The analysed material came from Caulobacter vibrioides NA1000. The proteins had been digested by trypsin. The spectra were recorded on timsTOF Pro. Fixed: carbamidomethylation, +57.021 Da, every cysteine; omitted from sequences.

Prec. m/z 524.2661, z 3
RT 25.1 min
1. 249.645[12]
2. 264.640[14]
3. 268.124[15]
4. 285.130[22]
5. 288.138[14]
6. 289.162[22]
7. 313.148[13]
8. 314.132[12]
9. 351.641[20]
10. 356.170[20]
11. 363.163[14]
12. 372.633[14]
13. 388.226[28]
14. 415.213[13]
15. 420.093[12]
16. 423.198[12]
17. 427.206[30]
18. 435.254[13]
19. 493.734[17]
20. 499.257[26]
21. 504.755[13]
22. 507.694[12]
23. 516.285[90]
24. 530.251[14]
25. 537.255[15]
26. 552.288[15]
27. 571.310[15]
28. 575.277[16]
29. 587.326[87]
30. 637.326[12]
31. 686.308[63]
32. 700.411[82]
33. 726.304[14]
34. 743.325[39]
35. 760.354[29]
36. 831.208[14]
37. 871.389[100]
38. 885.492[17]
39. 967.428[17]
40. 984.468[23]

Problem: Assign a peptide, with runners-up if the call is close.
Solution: FHAAMQGQLAQVGGR
Estimated probability: 0.99

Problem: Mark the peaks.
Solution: 285.130 is b2+ | 289.162 is y3+ | 356.170 is b3+ | 363.163 is b7-H2O++ | 388.226 is y4+ | 427.206 is b4+ | 499.257 is y5-NH3+ | 516.285 is y5+ | 587.326 is y6+ | 686.308 is b6+ | 700.411 is y7+ | 726.304 is b7-NH3+ | 743.325 is b7+ | 871.389 is b8+ | 885.492 is y9+ | 967.428 is b9-NH3+ | 984.468 is b9+